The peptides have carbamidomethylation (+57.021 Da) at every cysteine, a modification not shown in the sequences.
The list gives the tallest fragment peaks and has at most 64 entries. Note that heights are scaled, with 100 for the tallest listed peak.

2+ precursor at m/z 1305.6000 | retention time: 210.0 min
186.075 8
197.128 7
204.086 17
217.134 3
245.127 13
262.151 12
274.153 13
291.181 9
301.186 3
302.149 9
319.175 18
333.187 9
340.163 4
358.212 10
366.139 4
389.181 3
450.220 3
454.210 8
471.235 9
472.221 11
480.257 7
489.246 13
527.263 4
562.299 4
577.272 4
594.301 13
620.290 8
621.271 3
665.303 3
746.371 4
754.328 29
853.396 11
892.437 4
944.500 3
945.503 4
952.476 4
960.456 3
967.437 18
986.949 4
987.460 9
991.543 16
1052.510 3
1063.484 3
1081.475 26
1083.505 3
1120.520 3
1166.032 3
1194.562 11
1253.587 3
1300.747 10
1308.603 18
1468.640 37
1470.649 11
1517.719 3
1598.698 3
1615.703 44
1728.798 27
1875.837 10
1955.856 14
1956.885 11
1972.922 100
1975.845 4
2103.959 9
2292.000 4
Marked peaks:
ion	m/z
y16	1972.922
y13	1615.703
y12	1468.640
y6	754.328
y14	1728.798
y9	1081.475
y11	1308.603
y8	967.437
b2	319.175
y16-NH3	1955.856
y5	594.301
y2-NH3	245.127
b4-H2O	489.246
y2	262.151
y10	1194.562
y7	853.396
y15	1875.837
int(PFL)	358.212
y3	333.187
b2-NH3	302.149
y17	2103.959
a2	291.181
b5-H2O	620.290
y4	480.257
y19	2292.000
y5-NH3	577.272
y16++	986.949
b19-H2O++	1166.032
y13-NH3	1598.698
b5-NH3	621.271
b3-NH3	389.181
y9-H2O	1063.484
Best candidate: (+43.01)-KFSTMPFLFCNINNVCNFASR
Estimated probability: 0.99
Alternatives: -
Monoisotopic mass: 2609.1978 Da | Precursor error: -4.7 ppm | Explained intensity: 71% | Organism: Homo sapiens | Neutral mass: 2609.185 Da | Order not shown by the fragments: K1-F2, S3-T4, S20-R21

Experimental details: Origin (species): Homo sapiens. Enzyme used for proteolysis: trypsin. Tandem mass spectra were obtained by HCD.